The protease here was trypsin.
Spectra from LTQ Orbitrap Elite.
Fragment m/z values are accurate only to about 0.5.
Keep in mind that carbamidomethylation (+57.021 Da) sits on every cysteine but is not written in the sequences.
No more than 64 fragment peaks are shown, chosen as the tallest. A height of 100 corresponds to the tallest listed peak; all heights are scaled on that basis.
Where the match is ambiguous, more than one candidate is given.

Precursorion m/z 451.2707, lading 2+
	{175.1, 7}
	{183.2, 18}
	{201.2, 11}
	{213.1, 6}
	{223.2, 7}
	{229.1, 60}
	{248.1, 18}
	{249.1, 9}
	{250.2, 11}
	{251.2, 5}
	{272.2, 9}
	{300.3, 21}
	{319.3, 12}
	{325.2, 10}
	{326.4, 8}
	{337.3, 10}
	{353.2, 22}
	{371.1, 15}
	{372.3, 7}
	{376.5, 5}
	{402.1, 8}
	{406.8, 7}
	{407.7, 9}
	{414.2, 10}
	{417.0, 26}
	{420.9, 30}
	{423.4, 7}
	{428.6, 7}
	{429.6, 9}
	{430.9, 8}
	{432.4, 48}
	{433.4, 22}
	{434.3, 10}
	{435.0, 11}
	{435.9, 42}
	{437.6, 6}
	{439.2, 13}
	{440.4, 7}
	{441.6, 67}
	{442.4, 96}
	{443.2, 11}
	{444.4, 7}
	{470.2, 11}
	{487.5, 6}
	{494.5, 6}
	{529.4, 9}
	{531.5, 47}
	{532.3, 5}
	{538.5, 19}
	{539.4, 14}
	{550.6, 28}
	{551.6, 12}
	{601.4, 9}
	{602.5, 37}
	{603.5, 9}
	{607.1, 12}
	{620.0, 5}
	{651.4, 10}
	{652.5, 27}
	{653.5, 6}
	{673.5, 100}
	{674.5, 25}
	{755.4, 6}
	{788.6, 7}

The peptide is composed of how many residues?
9 residues.

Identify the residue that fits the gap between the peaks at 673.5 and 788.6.
Between the peaks lies a gap of 115.1, matching aspartate (D), for which the residue mass is 115.0.

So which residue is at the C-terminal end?
Lysine, symbol K.

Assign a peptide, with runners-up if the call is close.
  LDAAVITAK (confidence 99%)

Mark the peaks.
- a2 or y2-17, 201.2
- b2, 229.1
- a3, 272.2
- b3, 300.3
- y3, 319.3
- y7^2+, 337.3
- b4-18, 353.2
- b4, 371.1
- y4, 432.4
- prec-18^2+, 442.4
- b5, 470.2
- y5, 531.5
- y5 isotope, 532.3
- y6, 602.5
- y6 isotope, 603.5
- y7, 673.5
- y7 isotope, 674.5
- b8, 755.4
- y8, 788.6

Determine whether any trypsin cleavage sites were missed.
No, none.

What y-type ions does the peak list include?
y3, y4, y5, y6, y7 and y8.

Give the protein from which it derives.
Retrotransposon hotspot (RHS) protein 1 (Tb927.5.295b, B2ZWB7), residues 174 to 182.